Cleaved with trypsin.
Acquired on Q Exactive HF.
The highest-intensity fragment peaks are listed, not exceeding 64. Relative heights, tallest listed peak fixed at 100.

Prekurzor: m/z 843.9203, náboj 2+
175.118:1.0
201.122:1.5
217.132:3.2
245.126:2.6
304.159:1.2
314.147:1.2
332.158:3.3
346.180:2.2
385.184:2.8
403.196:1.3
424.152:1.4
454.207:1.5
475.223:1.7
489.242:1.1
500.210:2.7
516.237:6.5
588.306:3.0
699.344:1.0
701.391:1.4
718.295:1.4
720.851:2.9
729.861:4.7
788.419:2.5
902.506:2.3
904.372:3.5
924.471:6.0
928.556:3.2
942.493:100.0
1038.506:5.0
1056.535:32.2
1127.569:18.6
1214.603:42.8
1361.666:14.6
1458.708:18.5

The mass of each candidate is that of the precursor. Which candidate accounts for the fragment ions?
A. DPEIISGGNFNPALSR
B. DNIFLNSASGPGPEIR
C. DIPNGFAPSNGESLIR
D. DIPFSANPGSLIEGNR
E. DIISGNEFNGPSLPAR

Choice D, DIPFSANPGSLIEGNR. Matched ions (b and y): 1 for A, 1 for B, 5 for C, 12 for D and 3 for E.

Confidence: high, 99%
Interpreted peaks:
- 175.118: y1
- 201.122: a2
- 217.132: internal-PF-CO
- 245.126: internal-PF
- 314.147: internal-PFS-H2O
- 332.158: internal-PFS
- 346.180: y3
- 403.196: internal-PFSA
- 475.223: y4
- 588.306: y5
- 701.391: y6
- 729.861: y14 2+
- 788.419: y7
- 942.493: y9
- 1056.535: y10
- 1127.569: y11
- 1214.603: y12
- 1361.666: y13